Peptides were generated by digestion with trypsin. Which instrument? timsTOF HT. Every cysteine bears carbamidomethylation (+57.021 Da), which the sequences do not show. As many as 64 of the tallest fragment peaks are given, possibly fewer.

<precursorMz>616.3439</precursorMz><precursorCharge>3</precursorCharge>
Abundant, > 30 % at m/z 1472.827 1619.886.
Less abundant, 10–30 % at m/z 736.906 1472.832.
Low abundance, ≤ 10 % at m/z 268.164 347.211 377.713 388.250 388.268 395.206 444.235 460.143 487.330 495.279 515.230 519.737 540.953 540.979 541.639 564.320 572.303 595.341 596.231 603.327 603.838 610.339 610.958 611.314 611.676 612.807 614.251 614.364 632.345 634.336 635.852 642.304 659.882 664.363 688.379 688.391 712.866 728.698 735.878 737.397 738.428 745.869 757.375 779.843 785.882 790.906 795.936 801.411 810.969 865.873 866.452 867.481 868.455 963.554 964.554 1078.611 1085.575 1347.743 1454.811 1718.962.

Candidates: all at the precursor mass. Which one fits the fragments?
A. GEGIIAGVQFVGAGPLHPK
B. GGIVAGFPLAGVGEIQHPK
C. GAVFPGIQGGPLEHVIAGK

GAVFPGIQGGPLEHVIAGK, labeled C.

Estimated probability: 99%
Peak labels:
1472.827  y15
1619.886  y16
736.906  y15++
1454.811  y15-H2O
1718.962  y17
688.391  y14++
268.164  PGI internal
610.339  precursor-H2O+++
603.327  y12++
866.452  b10-H2O
388.250  y4
487.330  y5
659.882  y13++
963.554  y9